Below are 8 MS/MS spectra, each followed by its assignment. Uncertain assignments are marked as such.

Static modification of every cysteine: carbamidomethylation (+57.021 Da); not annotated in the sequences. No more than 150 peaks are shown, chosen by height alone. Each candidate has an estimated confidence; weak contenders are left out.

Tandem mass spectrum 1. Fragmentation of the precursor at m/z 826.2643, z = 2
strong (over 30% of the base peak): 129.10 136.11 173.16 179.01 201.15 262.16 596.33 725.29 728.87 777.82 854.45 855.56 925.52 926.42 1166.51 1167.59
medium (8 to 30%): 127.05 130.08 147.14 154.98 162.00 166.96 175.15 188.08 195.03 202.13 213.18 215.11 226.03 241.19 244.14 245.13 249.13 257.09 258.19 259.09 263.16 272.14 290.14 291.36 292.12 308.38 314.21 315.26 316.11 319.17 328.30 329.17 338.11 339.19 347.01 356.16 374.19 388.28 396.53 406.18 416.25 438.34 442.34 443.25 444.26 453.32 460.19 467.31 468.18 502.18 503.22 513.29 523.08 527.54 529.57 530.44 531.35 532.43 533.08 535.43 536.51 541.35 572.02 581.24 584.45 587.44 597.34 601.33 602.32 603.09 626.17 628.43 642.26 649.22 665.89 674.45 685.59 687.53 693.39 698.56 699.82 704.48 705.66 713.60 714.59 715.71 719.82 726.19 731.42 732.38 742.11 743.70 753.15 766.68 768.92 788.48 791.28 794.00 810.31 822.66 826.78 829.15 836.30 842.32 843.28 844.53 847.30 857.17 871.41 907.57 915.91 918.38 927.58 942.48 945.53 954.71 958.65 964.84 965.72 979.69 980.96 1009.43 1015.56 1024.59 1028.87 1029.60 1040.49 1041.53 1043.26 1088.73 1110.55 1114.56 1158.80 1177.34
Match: GS(+79.97)YGS(+79.97)DAEEEEYR - 95%
Modified residues: phosphorylation on S2 and phosphorylation on S5 | Theoretical neutral mass: 1650.5124 Da | Intensity explained: 14% | Precursor neutral mass: 1650.514 Da
Fragment assignments:
136.11: imm. Y
854.45: y6
925.52: y7
596.33: y4
725.29: y5
1166.51: y10-98
290.14: b3-98
338.11: y2
175.15: y1
467.31: y3
388.28: b3
597.34: y4 M+1
1040.49: y8
127.05: b2-98

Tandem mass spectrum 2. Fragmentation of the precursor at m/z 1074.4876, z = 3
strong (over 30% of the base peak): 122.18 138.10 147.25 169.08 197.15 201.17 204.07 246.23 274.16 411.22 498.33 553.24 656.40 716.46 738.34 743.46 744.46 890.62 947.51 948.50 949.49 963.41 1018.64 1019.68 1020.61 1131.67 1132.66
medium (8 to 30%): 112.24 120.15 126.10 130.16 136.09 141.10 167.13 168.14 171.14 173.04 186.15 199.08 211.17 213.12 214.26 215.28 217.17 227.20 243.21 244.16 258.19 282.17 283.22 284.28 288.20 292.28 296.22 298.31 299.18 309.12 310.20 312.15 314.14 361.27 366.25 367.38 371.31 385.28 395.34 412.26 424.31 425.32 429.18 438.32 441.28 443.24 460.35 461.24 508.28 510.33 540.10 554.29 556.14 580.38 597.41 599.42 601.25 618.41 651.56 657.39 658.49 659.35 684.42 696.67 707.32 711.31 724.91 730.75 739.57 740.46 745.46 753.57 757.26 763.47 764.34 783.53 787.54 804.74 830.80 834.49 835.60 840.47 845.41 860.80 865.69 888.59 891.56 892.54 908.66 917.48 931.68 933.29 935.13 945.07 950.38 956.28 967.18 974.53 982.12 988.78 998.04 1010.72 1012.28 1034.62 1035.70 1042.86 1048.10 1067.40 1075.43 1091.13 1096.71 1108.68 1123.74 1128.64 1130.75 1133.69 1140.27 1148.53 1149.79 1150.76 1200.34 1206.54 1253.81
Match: NAPPGGDEPLAETESES(+79.97)EAELAGFSPVVDVK - 40% / NAPPGGDEPLAETES(+79.97)ESEAELAGFSPVVDVK - 40% / NAPPGGDEPLAET(+79.97)ESESEAELAGFSPVVDVK - 20%
The doubt is over which residue is modified.
Precursor neutral mass: 3220.441 Da
Fragment assignments, assuming the first:
948.50: b10
947.51: y9
1018.64: y10
656.40: y6
1019.68: y10 M+1
949.49: b10 M+1
743.46: y7
246.23: y2
147.25: y1
169.08: b2-17
738.34: b8
890.62: y8
1131.67: y11
460.35: y4
361.27: y3
891.56: y8 M+1
657.39: y6 M+1
283.22: b3
130.16: y1-17
1148.53: b12
186.15: b2
120.15: imm. F

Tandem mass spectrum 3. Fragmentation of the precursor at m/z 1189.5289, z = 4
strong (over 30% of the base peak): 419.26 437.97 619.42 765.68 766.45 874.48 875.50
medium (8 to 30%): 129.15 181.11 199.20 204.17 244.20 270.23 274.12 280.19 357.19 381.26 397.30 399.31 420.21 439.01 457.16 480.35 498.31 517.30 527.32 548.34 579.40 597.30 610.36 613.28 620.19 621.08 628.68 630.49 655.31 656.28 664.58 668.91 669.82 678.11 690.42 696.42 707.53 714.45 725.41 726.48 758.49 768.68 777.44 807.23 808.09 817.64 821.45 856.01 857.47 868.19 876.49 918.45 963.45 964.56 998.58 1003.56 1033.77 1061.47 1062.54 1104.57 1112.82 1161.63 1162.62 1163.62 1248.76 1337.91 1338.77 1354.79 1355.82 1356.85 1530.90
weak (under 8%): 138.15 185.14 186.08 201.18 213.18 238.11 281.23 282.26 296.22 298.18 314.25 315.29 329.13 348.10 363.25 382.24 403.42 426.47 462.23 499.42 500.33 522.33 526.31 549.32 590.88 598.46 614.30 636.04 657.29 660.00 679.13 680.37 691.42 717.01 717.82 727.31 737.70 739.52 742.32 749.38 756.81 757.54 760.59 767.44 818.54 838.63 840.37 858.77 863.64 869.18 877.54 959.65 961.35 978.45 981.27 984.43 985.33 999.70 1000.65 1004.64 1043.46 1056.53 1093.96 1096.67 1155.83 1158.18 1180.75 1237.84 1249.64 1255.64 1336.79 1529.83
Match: QDICLKPSPDTVPTVTVSEPEDDS(+79.97)PGSIT(+79.97)PPSSGTEPSAAESQGK - 10% / QDICLKPSPDTVPTVTVSEPEDDS(+79.97)PGSITPPS(+79.97)SGTEPSAAESQGK - 10% / QDICLKPS(+79.97)PDTVPTVTVSEPEDDSPGSIT(+79.97)PPSSGTEPSAAESQGK - 10% / QDICLKPS(+79.97)PDTVPTVTVSEPEDDSPGSITPPS(+79.97)SGTEPSAAESQGK - 5% / anything else - 65%
The doubt is over which residue is modified.
Precursor neutral mass: 4754.086 Da
Fragment assignments, assuming the first:
765.68: y16^2
874.48: y9
437.97: y9^2
875.50: y9 M+1
419.26: y4
619.42: y6
204.17: y2
678.11: b12^2
777.44: y8
1161.63: y12
690.42: y7
1354.79: b12
758.49: b6
129.15: y1-18
420.21: y4 M+1
856.01: y17^2
548.34: y5
857.47: y9-17
244.20: b2
1248.76: y13
357.19: b3
517.30: b4
1003.56: y10
630.49: b5
1104.57: y11
691.42: y7 M+1
1336.79: b12-18
1004.64: y10 M+1
863.64: y18-98^2
314.25: y3-18
1255.64: b11
1529.83: y16
1249.64: y13 M+1

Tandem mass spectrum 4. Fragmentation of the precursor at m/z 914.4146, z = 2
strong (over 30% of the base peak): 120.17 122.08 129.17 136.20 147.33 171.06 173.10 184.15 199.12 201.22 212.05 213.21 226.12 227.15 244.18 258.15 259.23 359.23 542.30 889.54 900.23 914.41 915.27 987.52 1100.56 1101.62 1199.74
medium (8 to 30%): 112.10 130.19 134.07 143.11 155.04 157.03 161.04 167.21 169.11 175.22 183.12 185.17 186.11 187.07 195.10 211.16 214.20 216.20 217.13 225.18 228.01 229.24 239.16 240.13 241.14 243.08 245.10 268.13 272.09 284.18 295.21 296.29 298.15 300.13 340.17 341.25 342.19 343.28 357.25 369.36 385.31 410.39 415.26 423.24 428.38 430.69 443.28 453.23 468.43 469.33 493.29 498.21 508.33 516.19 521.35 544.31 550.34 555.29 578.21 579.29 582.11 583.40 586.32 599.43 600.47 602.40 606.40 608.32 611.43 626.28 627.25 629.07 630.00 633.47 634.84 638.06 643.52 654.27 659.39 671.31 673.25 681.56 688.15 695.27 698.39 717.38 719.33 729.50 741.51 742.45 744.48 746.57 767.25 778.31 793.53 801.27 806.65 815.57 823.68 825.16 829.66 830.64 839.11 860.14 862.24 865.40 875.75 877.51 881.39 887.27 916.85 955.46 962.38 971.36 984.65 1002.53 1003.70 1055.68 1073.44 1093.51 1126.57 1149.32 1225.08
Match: SGLEELVLSEMNS(+79.97)PSR - 98%
Modified residues: phosphorylation on S13 | Theoretical neutral mass: 1826.8121 Da | Intensity explained: 13% | Precursor neutral mass: 1826.815 Da
Fragment assignments:
1100.56: y9
889.54: y8-98
359.23: y3
542.30: y5-98
900.23: y7
987.52: y8
258.15: b3
1199.74: y10
1002.53: y9-98
600.47: y10^2
175.22: y1
369.36: b4-18
1003.70: y9-98 M+1
611.43: b6-18
498.21: b5-18
428.38: y4-98
516.19: b5

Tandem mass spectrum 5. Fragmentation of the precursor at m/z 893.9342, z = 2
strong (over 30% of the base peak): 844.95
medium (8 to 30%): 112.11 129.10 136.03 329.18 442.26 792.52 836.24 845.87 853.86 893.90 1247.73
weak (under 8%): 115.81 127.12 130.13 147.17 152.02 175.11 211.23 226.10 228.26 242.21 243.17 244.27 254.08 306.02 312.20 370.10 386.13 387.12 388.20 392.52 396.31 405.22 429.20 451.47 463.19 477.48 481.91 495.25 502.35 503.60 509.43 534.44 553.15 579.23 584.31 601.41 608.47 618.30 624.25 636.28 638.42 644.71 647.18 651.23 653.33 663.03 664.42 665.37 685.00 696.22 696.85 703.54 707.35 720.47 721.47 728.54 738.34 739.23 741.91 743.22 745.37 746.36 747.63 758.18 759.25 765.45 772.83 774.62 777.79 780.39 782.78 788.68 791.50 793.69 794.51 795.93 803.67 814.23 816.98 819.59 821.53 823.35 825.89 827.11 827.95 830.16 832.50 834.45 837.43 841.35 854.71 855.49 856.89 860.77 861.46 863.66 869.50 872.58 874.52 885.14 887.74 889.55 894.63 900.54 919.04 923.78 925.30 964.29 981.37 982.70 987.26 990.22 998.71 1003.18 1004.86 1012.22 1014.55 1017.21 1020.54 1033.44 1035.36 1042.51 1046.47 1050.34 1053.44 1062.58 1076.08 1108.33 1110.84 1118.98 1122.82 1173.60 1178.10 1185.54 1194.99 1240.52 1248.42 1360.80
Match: unidentified
Precursor neutral mass: 1785.854 Da

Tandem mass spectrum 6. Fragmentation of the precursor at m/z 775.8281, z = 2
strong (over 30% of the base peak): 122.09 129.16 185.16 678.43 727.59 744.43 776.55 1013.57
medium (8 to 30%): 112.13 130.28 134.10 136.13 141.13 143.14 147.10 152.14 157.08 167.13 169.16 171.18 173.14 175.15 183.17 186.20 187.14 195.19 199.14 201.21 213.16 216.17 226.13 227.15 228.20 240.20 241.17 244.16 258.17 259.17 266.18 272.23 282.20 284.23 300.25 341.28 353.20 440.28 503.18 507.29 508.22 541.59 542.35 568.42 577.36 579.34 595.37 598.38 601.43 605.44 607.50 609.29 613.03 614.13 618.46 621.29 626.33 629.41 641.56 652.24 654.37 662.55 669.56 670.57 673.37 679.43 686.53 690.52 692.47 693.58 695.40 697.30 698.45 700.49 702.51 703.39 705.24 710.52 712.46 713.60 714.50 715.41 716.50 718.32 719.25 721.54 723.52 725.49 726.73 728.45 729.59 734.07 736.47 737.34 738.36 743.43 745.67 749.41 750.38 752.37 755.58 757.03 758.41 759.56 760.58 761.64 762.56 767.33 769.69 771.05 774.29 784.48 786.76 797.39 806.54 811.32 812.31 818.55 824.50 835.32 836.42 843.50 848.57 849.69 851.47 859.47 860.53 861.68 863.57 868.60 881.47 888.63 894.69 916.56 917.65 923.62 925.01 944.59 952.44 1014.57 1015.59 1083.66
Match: DPSAS(+79.97)PGDAGEQAIR - 98%
Modified residues: phosphorylation on S5 | Theoretical neutral mass: 1549.6410 Da | Intensity explained: 14% | Precursor neutral mass: 1549.642 Da
Fragment assignments:
744.43: y7
1013.57: y10
185.16: a2
718.32: y14^2
1014.57: y10 M+1
175.15: y1
440.28: b5-98
282.20: b3-18
213.16: b2
272.23: a3
673.37: y6
916.56: y9
300.25: b3
353.20: b4-18
195.19: b2-18
859.47: y8

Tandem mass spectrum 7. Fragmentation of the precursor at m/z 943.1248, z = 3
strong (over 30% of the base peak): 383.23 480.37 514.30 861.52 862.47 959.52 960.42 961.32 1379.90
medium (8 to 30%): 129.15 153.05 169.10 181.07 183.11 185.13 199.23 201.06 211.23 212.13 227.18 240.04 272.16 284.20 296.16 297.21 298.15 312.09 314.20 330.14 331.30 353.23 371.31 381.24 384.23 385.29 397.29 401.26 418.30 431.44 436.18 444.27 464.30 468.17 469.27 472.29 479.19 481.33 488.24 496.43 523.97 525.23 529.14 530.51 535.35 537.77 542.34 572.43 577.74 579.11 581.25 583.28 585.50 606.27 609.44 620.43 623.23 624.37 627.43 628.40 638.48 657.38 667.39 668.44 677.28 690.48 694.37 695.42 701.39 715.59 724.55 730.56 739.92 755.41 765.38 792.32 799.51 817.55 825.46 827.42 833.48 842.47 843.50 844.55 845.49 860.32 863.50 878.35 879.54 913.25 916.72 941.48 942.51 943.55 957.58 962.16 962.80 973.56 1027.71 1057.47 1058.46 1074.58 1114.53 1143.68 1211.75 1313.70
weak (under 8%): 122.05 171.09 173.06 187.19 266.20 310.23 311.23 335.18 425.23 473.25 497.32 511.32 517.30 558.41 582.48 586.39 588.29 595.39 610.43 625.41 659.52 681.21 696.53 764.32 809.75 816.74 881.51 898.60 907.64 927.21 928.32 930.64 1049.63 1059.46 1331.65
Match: QPSWDPS(+79.97)PVSSTVPAPSPLSAAAVSPSK - 55% / QPS(+79.97)WDPSPVSSTVPAPSPLSAAAVSPSK - 35%
The doubt is over which residue is modified.
Precursor neutral mass: 2826.353 Da
Fragment assignments, assuming the first:
1379.90: y15
514.30: y11^2
1211.75: y13
878.35: b7
690.48: y15^2
1027.71: y11
418.30: y4
1074.58: b9
296.16: b3-17
879.54: b7 M+1
129.15: y1-18
1057.47: b9-17
694.37: b6-17
1114.53: y12
739.92: y16^2
817.55: y9
724.55: b14-98^2
730.56: y8
517.30: y5
588.29: y6
659.52: y7
1331.65: b12-18
1049.63: b20^2
930.64: y10
927.21: y20^2

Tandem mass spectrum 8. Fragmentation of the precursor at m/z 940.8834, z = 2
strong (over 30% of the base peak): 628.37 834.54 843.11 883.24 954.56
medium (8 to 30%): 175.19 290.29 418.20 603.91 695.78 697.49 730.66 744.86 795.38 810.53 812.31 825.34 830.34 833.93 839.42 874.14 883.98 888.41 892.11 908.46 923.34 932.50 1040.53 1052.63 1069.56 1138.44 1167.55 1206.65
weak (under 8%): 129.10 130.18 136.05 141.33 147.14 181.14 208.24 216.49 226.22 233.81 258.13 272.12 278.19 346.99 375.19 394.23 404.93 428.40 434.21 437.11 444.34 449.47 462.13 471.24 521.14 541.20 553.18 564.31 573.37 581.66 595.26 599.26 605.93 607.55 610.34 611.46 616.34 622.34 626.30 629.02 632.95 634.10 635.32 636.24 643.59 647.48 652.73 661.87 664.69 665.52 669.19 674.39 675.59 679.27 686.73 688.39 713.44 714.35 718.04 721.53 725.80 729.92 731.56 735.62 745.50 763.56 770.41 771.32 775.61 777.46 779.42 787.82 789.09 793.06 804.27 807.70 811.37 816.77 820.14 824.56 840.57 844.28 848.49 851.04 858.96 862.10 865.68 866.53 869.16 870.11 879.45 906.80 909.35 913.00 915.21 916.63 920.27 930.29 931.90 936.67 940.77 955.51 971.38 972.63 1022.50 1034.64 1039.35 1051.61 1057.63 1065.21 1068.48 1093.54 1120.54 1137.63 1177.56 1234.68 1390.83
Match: QPS(+79.97)PSHDGSLS(+79.97)PLQDR - 98%
Modified residues: phosphorylation on S3 and phosphorylation on S11 | Theoretical neutral mass: 1879.7503 Da | Intensity explained: 26% | Precursor neutral mass: 1879.752 Da
Fragment assignments:
628.37: y5
954.56: y9-98
892.11: parent-98^2
175.19: y1
1069.56: y10-98
290.29: y2
697.49: y6-98
744.86: y13^2
908.46: y7
812.31: b7-17
1052.63: y9
795.38: y6
810.53: y7-98
418.20: y3
603.91: y11-98^2
1167.55: y10
1206.65: y11-98
714.35: b6
375.19: b3-18
208.24: b2-18
226.22: b2
616.34: b6-98
610.34: y5-18
909.35: y7 M+1
1068.48: b10-18

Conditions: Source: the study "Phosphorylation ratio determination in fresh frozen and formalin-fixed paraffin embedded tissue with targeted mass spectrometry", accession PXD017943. The sample material stems from Homo sapiens. Instrument used: Orbitrap Fusion Lumos. Low-resolution MS/MS; allow 0.5 m/z on fragment masses.